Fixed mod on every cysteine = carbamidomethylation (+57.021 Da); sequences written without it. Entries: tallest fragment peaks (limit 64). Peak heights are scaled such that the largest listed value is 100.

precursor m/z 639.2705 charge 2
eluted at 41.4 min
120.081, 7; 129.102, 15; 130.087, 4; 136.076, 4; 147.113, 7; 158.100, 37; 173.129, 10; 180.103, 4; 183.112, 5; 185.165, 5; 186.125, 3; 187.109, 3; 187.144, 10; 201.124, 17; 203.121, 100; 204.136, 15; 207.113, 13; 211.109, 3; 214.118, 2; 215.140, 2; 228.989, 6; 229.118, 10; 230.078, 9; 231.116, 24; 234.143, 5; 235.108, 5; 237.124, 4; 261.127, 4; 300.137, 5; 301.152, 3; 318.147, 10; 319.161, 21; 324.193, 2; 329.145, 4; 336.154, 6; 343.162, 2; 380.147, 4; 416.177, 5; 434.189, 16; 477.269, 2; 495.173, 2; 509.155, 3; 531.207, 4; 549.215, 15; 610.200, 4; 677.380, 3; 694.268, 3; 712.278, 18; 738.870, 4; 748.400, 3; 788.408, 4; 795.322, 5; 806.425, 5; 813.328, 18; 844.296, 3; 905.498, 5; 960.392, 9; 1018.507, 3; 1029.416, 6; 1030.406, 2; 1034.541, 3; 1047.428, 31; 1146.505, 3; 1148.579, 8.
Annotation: 147.113 y1 | 204.136 y2 | 319.161 y3 | 434.189 y4 | 549.215 y5 | 712.278 y6 | 813.328 y7 | 960.392 y8 | 1047.428 y9 | 1146.505 y10 | 231.116 b2 | 318.147 b3 | 129.102 y1-H2O | 130.087 y1-NH3 | 186.125 y2-H2O | 187.109 y2-NH3 | 301.152 y3-H2O | 416.177 y4-H2O | 531.207 y5-H2O | 694.268 y6-H2O | 795.322 y7-H2O | 1029.416 y9-H2O | 1030.406 y9-NH3 | 300.137 b3-H2O | 203.121 a2 | 207.113 SF-CO internal | 235.108 SF internal | 336.154 SFT internal | 380.147 TYD internal | 495.173 TYDD internal | 509.155 YDDN[Deamidated] internal | 120.081 F immonium | 136.076 Y immonium
Proposed peptide: MVSFTYDDN[Deamidated]GK, probability 99%
Monoisotopic mass: 1276.5282 Da | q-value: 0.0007 | Measured neutral mass: 1276.526 Da | Order not shown by the fragments: none

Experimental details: The sample: organism: Metallosphaera javensis; material: whole cells; treatment: none (host monoculture). The digestion used trypsin. Data were collected with HCD fragmentation on Orbitrap Exploris 480.